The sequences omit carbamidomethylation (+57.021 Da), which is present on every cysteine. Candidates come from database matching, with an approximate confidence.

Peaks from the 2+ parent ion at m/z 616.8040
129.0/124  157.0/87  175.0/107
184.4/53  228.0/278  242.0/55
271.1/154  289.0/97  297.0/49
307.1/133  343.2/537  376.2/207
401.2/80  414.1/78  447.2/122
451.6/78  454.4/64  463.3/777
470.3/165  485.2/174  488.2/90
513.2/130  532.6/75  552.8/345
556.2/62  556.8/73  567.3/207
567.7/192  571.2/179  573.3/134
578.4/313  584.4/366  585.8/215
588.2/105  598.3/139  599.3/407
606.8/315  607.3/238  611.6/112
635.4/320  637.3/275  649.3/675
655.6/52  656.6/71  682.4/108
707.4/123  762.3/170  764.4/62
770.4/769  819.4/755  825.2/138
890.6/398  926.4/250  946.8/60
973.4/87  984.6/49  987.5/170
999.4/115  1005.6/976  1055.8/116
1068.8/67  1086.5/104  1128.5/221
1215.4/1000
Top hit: VKDAGLADGVCK
Probability: 99%
Formula: C51H89N15O18S | Bonds covered: 9 of 11 | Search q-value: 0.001 | Protein match: DsrE/F-like protein domain-containing protein (dnm_072240, A0A975BSV2) | Measured neutral mass: 1231.593 Da
What each peak is:
y1-18: 129.0
b2: 228.0
y2-18: 289.0
y2: 307.1
b3: 343.2
y8-18^2: 401.2
b4: 414.1
b5-17: 454.4
y4: 463.3
b6-17 or y11^2: 567.3
y5: 578.4
b6: 584.4
b7-18: 637.3
y6: 649.3
b7: 655.6
y7: 762.3
b8: 770.4
y8: 819.4
y9: 890.6
b10: 926.4
y10-18: 987.5
y10: 1005.6
b11: 1086.5

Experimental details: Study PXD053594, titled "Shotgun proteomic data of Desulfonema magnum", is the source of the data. Taxonomy: Desulfonema magnum str. Montpellier. Proteins were cut into peptides with trypsin. Spectrometer: Bruker Daltonics amaZon series. Fragment m/z values are accurate only to about 0.5.